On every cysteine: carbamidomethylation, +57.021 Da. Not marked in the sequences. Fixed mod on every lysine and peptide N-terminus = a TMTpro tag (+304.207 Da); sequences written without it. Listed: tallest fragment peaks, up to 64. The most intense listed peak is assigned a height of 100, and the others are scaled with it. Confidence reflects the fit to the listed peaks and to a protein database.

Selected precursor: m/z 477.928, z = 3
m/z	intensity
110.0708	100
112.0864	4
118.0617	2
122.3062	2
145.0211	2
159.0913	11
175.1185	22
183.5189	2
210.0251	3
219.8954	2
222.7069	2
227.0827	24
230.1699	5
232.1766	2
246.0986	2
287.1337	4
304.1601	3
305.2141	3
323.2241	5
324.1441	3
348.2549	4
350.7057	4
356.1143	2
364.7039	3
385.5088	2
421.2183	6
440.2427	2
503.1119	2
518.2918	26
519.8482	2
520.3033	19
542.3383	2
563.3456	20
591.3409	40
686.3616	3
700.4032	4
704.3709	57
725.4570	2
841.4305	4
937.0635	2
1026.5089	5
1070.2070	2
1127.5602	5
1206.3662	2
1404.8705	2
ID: TGGAHWTLER, probability 99%
Mods: only the fixed ones | Formula: C57[13C]7H99N17[15N]2O18 | Bonds covered: 7 of 9 | Neutral mass: 1430.762 Da | Specificity: one end was not made by the enzyme
Fragment ions:
m/z 175.1185: y1
m/z 304.1601: y2
m/z 518.2918: y4
m/z 704.3709: y5
m/z 841.4305: y6
m/z 421.2183: y6(2+)
m/z 1026.5089: y9
m/z 520.3033: b3
m/z 591.3409: b4
m/z 364.7039: b5(2+)
m/z 287.1337: y2-NH3
m/z 686.3616: y5-H2O
m/z 563.3456: a4
m/z 324.1441: internal HW
m/z 110.0708: H immonium
m/z 112.0864: R-NH3 immonium
m/z 159.0913: W immonium
m/z 305.2141: whole tag

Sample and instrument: Digest: trypsin. Measured on Orbitrap Exploris 480. These are deconvoluted peaks, so an ion of higher charge, the precursor included, can appear at its 1+ m/z.